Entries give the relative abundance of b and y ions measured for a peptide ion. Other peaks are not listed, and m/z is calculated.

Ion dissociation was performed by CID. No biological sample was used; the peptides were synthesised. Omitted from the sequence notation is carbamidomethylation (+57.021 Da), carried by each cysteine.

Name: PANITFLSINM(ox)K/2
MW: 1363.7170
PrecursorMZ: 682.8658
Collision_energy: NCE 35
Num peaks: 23
283.140 23 b3
294.148 3 y2
361.199 1 y6^2+
396.224 22 b4
408.191 26 y3
497.272 13 b5
521.275 13 y4
541.799 1 y9^2+
598.821 2 y10^2+
608.307 64 y5
634.339 1 y11^2+
644.340 16 b6
721.391 41 y6
757.424 32 b7
844.456 8 b8
868.460 54 y7
957.540 3 b9
969.507 100 y8
1071.583 3 b10
1082.591 11 y9
1196.634 22 y10
1218.619 3 b11
1267.672 4 y11

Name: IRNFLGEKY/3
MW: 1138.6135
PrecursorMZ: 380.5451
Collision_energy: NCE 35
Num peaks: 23
182.081 2 y1
192.621 1 b3^2+
220.113 1 y3^2+
248.624 6 y4^2+
266.156 7 b4^2+
270.192 1 b2
305.166 3 y5^2+
322.698 65 b5^2+
351.208 2 b6^2+
384.235 1 b3
415.730 1 b7^2+
435.721 1 y7^2+
439.219 3 y3
479.777 4 b8^2+
496.240 100 y4
513.772 1 y8^2+
531.304 24 b4
609.324 3 y5
644.388 2 b5
701.409 1 b6
756.393 1 y6
830.452 1 b7
870.436 1 y7

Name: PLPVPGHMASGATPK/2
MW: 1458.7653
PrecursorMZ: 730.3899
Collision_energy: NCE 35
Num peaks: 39
211.144 1 b2
244.166 3 y2
308.197 4 b3
316.174 1 y7^2+
345.213 2 y3
349.703 1 b7^2+
407.265 7 b4
415.223 1 b8^2+
416.250 1 y4
450.224 3 y9^2+
450.742 3 b9^2+
473.272 1 y5
494.258 1 b10^2+
504.318 1 b5
522.768 1 b11^2+
527.261 51 y11^2+
558.287 1 b12^2+
560.304 1 y6
561.340 1 b6
608.811 1 b13^2+
625.322 100 y13^2+
631.341 2 y7
657.337 1 b14^2+
681.864 5 y14^2+
698.398 7 b7
762.381 2 y8
829.439 1 b8
899.440 1 y9
900.476 2 b9
956.462 2 y10
987.508 1 b10
1044.530 1 b11
1053.515 56 y11
1115.567 1 b12
1152.583 2 y12
1216.614 5 b13
1249.636 11 y13
1313.667 1 b14
1362.720 1 y14

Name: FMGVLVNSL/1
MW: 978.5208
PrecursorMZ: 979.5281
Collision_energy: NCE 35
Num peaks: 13
279.116 2 b2
333.177 5 y3
336.138 4 b3
432.245 5 y4
435.206 10 b4
545.329 22 y5
548.290 51 b5
644.398 6 y6
647.359 99 b6
701.419 23 y7
761.401 63 b7
832.460 3 y8
848.433 100 b8

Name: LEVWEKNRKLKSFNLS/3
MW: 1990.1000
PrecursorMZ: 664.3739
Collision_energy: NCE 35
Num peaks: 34
219.134 18 y2
243.134 31 b2
333.177 2 y3
342.202 10 b3
348.190 5 y6^2+
393.213 4 b6^2+
404.732 6 y7^2+
450.235 5 b7^2+
480.245 16 y4
528.282 16 b4
528.285 16 b8^2+
546.830 43 y9^2+
567.277 42 y5
592.333 42 b9^2+
603.851 62 y10^2+
657.324 10 b5
667.899 5 y11^2+
695.372 13 y6
732.420 30 y12^2+
756.438 7 b12^2+
785.419 13 b6
808.456 28 y7
825.460 75 y13^2+
829.972 24 b13^2+
874.994 100 y14^2+
886.994 89 b14^2+
899.462 8 b7
936.551 10 y8
939.515 13 y15^2+
943.536 58 b15^2+
1055.563 7 b8
1092.652 3 y9
1183.658 2 b9
1296.742 2 b10

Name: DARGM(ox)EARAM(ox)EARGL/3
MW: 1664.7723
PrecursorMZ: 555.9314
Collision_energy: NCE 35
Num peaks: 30
173.116 1 y3^2+
187.071 1 b2
189.123 1 y2
343.172 3 b3
345.224 1 y3
346.673 1 y6^2+
374.158 1 b7^2+
382.192 2 y7^2+
400.194 1 b4
416.262 28 y4
452.209 8 b8^2+
460.243 2 y8^2+
495.761 100 y9^2+
545.304 4 y5
547.229 10 b5
560.282 1 y10^2+
561.245 6 b10^2+
625.766 25 b11^2+
633.800 1 y11^2+
661.285 5 b12^2+
662.311 11 y12^2+
676.272 56 b6
692.340 2 y6
739.335 1 b13^2+
740.361 1 y13^2+
747.309 2 b7
763.377 4 y7
775.880 1 y14^2+
903.410 1 b8
974.447 1 b9

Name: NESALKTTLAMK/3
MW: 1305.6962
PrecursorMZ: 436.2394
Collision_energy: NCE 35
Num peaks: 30
147.113 1 y1
175.099 1 y3^2+
231.641 1 y4^2+
244.093 10 b2
278.153 1 y2
282.165 1 y5^2+
322.174 2 b6^2+
331.125 2 b3
349.190 5 y3
372.698 2 b7^2+
396.736 4 y7^2+
402.162 5 b4
423.222 2 b8^2+
453.278 4 y8^2+
462.274 8 y4
479.764 2 b9^2+
488.797 11 y9^2+
515.246 3 b5
515.282 3 b10^2+
532.313 100 y10^2+
563.322 4 y5
580.803 2 b11^2+
596.834 20 y11^2+
643.341 2 b6
664.370 4 y6
744.389 1 b7
792.465 1 y7
845.436 1 b8
905.549 1 y8
1029.557 1 b10

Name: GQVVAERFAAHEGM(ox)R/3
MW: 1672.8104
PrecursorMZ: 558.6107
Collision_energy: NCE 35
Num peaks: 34
175.119 1 y1
186.087 16 b2
285.156 11 b3
322.154 1 y2
323.142 6 y5^2+
358.661 2 y6^2+
370.706 1 b7^2+
379.176 5 y3
384.224 3 b4
394.179 1 y7^2+
444.240 3 b8^2+
455.261 1 b5
467.714 2 y8^2+
479.759 2 b9^2+
508.218 8 y4
515.277 2 b10^2+
545.764 9 y9^2+
583.807 4 b11^2+
584.304 6 b6
610.285 8 y10^2+
645.804 53 y11^2+
648.328 6 b12^2+
676.839 1 b13^2+
695.338 100 y12^2+
716.314 5 y6
740.405 1 b7
744.872 91 y13^2+
750.357 1 b14^2+
787.352 1 y7
808.902 1 y14^2+
887.473 1 b8
934.420 1 y8
958.510 2 b9
1029.548 4 b10

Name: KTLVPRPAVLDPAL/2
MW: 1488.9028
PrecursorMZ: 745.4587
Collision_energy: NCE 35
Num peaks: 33
230.150 1 b2
300.192 31 y3
343.234 1 b3
415.219 5 y4
432.277 1 b8^2+
442.302 10 b4
476.285 1 y9^2+
481.811 1 b9^2+
524.811 2 y10^2+
528.303 2 y5
538.353 2 b10^2+
539.355 1 b5
574.345 1 y11^2+
595.866 51 b11^2+
627.371 1 y6
644.393 5 b12^2+
679.911 32 b13^2+
681.411 3 y13^2+
695.456 6 b6
698.408 1 y7
792.509 1 b7
795.461 3 y8
863.546 3 b8
951.562 1 y9
962.615 11 b9
1048.615 64 y10
1075.699 16 b10
1147.683 8 y11
1190.726 100 b11
1260.767 9 y12
1287.778 1 b12
1358.815 1 b13
1361.815 13 y13

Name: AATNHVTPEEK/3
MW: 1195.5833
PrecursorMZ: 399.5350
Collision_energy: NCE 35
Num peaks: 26
143.081 5 b2
147.113 1 y1
244.129 1 b3
248.119 1 b5^2+
251.629 3 y4^2+
276.155 8 y2
297.653 1 b6^2+
302.153 1 y5^2+
348.177 3 b7^2+
351.687 2 y6^2+
358.172 1 b4
405.198 1 y3
420.217 2 y7^2+
461.225 3 b9^2+
477.238 5 y8^2+
495.231 1 b5
502.251 10 y4
525.746 1 b10^2+
527.762 100 y9^2+
563.280 13 y10^2+
594.299 1 b6
603.298 5 y5
695.347 1 b7
702.367 1 y6
839.426 1 y7
921.442 1 b9

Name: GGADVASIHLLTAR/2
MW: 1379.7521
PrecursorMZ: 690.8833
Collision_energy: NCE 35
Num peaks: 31
246.156 4 y2
301.114 14 b4
347.204 19 y3
400.183 15 b5
412.261 1 y7^2+
455.777 6 y8^2+
460.288 30 y4
461.243 5 b10^2+
471.220 8 b6
491.296 15 y9^2+
517.785 1 b11^2+
540.830 39 y10^2+
558.252 5 b7
568.309 1 b12^2+
573.372 32 y5
598.343 18 y11^2+
603.828 1 b13^2+
633.862 9 y12^2+
662.373 5 y13^2+
671.336 7 b8
710.431 100 y6
808.395 20 b9
823.515 33 y7
910.547 83 y8
921.479 29 b10
981.584 95 y9
1034.563 24 b11
1080.652 7 y10
1135.611 5 b12
1195.679 2 y11
1206.648 3 b13